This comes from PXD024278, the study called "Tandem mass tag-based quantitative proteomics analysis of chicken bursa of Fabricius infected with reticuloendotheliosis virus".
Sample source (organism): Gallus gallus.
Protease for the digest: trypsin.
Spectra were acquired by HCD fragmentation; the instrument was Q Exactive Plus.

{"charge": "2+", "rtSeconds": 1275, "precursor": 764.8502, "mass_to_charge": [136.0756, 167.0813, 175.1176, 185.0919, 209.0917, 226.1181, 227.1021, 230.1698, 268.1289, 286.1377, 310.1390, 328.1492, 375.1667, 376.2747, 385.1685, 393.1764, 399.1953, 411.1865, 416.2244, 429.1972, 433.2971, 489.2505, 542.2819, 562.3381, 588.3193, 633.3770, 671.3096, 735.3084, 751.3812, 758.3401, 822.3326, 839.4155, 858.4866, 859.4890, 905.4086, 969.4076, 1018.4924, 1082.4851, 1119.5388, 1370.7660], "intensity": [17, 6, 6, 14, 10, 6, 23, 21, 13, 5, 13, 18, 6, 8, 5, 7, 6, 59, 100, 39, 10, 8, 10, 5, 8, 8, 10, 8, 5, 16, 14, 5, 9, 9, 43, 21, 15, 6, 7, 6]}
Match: (ac)-TTTTIFSGM(ox)DPSGR
Estimated probability: 90%
PTMs: acetylation on the N-terminus and oxidation on M9; Theoretical neutral mass: 1527.6875 Da; Intensity explained: 60%; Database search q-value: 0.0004; Neutral mass: 1527.686 Da; Residues the ladder does not order: T1-T4, G8-D10, P11-G13
Fragment assignments: 416.2244 y4, 905.4086 y9-64, 429.1972 b4-18, 227.1021 b2-18, 969.4076 y9, 328.1492 b3-18, 758.3401 y8-64, 1018.4924 y10-64, 185.0919 internal PS, 822.3326 y8, 671.3096 y7-64, 542.2819 b5-18, 735.3084 y7, 1119.5388 y11-64, 399.1953 y4-17, 167.0813 internal PS-18, 175.1176 y1, 1082.4851 y10